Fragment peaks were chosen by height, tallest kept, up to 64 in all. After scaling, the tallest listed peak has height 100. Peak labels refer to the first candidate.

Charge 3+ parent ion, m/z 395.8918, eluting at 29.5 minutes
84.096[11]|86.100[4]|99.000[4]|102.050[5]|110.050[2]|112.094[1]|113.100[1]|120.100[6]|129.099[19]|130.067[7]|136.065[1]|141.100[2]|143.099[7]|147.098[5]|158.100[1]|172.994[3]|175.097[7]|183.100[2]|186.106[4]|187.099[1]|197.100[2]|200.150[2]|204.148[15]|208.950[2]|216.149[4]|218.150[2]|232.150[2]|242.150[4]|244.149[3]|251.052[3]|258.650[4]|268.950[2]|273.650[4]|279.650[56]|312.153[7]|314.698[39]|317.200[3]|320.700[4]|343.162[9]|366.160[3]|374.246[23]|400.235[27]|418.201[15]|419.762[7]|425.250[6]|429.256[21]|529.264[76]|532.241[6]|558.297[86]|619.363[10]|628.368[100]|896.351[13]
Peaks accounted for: a2 (216.149), b2 (244.149), b5++ (279.650), y5++ (314.698), b7++ (400.235), b5 (558.297), y5 (628.368)
ID: SRISNLKDPR (0.40); else anything else (0.60)
Precursor neutral mass: 1184.654 Da

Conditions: The sample was taken from Homo sapiens. The sample: material: skin tissue, formalin-fixed paraffin-embedded, laser-capture microdissected; clinical group: cutaneous squamous cell carcinoma tumor. Digestion enzyme: trypsin. What were the spectra measured on? LTQ Orbitrap.